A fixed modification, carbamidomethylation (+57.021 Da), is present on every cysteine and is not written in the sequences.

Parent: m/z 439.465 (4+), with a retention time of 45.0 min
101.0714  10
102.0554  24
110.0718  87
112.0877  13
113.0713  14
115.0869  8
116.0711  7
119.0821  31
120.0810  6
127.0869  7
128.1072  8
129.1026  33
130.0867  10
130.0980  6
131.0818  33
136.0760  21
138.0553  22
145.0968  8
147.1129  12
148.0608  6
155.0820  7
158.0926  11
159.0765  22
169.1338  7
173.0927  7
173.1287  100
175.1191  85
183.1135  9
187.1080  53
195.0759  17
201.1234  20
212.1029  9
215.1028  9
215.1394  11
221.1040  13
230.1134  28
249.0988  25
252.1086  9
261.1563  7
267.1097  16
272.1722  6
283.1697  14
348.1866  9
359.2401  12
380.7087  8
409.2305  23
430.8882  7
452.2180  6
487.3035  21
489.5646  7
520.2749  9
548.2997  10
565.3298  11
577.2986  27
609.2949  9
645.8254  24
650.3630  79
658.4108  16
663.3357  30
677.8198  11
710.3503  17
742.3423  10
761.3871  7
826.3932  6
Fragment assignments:
- y1, 175.1191
- y3, 409.2305
- y4, 565.3298
- y4++, 283.1697
- y9++, 609.2949
- y10++, 677.8198
- y10+++, 452.2180
- y11++, 742.3423
- b2, 159.0765
- y1-NH3, 158.0926
- y4-NH3, 548.2997
- y5-NH3, 663.3357
- y6-NH3, 826.3932
- y9-CH4SO++, 577.2986
- y10-CH4SO++, 645.8254
- y11-CH4SO++, 710.3503
- a2, 131.0818
- immonium E, 102.0554
- immonium H, 110.0718
- immonium R-NH3, 112.0877
- immonium Y, 136.0760
Suggested sequence: ASIEHNM[+15.9949]LYDRPHR
Match confidence: 0.99
Mods: oxidation on M7 | Elemental formula: C74H115N25O23S | Calculated monoisotopic mass: 1753.8318 Da | Explained intensity: 41% | Backbone bonds with an ion: 7 of 13 | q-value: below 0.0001 | From protein: Histidine--tRNA ligase (hisS, Q7WHN1) | Location: 95-108 | Organism: Bordetella bronchiseptica | Observed mass: 1753.831 Da | Order not shown by the fragments: A1-S2, N6-D10, P12-H13

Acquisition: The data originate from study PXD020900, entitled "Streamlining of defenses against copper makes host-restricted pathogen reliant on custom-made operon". Species sampled: Bordetella bronchiseptica. Sample conditions: material: cells; medium: Stainer-Scholte medium. enzyme=trypsin. Data were collected on Q Exactive.